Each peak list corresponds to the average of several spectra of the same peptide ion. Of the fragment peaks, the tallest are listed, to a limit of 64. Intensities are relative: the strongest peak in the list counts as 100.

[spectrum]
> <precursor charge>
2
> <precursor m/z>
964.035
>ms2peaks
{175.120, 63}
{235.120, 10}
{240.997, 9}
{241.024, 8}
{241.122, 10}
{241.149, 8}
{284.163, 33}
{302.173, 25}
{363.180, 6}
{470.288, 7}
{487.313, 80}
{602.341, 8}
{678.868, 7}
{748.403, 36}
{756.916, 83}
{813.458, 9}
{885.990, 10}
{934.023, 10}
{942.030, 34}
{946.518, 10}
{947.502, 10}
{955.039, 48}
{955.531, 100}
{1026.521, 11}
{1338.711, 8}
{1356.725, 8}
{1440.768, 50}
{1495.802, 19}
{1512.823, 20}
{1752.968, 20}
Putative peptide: TSLIPHQLNIAHDVGRR, high, 90%
Modified residues: none
Elemental formula: C83H139N29O24
Monoisotopic mass: 1926.0548 Da
Cleavages seen: 5 of 16
From protein: RNA polymerase-associated protein RapA (rapA, P60240)
Position in protein: 152-168
Species: Escherichia coli
Order taken from the database: T1-L3, P5-H12, V14-R16
Peaks accounted for: 175.120: y1, 235.120: PH internal, 284.163: b3-18, 302.173: b3, 363.180: PHQ internal, 470.288: y4-17, 487.313: y4, 602.341: y5, 748.403: y13-17^2, 756.916: y13^2, 813.458: y14^2, 955.039: precursor-18^2, 955.531: precursor-17^2, 1440.768: b13, 1495.802: y13-17, 1512.823: y13, 1752.968: b16

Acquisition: Source species: Escherichia coli. For these spectra the fragmentation method was HCD.